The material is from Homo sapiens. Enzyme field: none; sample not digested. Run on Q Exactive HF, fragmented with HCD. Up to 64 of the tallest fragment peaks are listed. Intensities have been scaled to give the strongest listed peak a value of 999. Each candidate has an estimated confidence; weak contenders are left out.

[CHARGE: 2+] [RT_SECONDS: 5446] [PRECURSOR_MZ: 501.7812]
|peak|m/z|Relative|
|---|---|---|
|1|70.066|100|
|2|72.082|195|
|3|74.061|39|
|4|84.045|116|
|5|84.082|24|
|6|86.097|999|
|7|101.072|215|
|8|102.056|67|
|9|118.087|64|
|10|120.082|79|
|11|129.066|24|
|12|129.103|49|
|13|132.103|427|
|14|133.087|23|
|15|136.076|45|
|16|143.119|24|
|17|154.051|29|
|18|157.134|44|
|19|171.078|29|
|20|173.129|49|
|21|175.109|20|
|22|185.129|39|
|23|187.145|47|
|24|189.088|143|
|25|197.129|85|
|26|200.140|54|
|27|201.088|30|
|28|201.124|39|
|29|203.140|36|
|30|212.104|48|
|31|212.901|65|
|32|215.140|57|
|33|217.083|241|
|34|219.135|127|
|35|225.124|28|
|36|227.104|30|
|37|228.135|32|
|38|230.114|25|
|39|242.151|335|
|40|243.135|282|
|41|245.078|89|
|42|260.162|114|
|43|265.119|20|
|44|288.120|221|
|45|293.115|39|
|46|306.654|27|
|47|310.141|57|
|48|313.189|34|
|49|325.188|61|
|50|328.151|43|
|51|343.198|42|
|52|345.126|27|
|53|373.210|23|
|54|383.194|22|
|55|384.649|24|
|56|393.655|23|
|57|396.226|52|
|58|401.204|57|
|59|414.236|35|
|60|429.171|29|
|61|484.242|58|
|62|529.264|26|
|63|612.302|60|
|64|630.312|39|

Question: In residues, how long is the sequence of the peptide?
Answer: Number of residues: 9.

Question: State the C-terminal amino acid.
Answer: Leucine or isoleucine, symbol L/I.

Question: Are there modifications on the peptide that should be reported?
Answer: Nope.

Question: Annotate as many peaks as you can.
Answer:
- 132.103: y1 +L
- 260.162: y2 +Q
- 217.083: b2 +SE
- 288.120: b3 +A
- 401.204: b4 +L
- 529.264: b5 +Q
- 630.312: b6 +T
- 242.151: y2-H2O
- 243.135: y2-NH3
- 383.194: b4-H2O
- 612.302: b6-H2O
- 189.088: a2
- 373.210: a4
- 157.134: internal AL-CO
- 185.129: internal AL
- 187.145: internal TI-CO
- 197.129: internal TI-H2O
- 201.088: internal EA
- 212.104: internal QT-H2O
- 215.140: internal TI
- 230.114: internal QT
- 313.189: internal ALQ
- 325.188: internal LQT-H2O
- 343.198: internal LQT
- 414.236: internal ALQT
- 74.061: imm. T
- 84.045: imm. E-H2O
- 86.097: imm. L/I
- 101.072: imm. Q
- 102.056: imm. E

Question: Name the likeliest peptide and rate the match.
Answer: SEALQTIQL
Confidence: 99%
Could also be: none

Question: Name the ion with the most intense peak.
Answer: The annotation at m/z 86.097 is imm. L/I, which stands for the immonium ion of leucine or isoleucine.

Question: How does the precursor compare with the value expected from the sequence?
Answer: m/z (calc) = 501.7769; error = +8.5 ppm.

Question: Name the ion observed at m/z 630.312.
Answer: Ion: b6. m/z: 630.312. Corresponds to the first 6 residues (SEALQT), charge 1+.

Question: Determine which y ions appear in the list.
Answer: y1 and y2.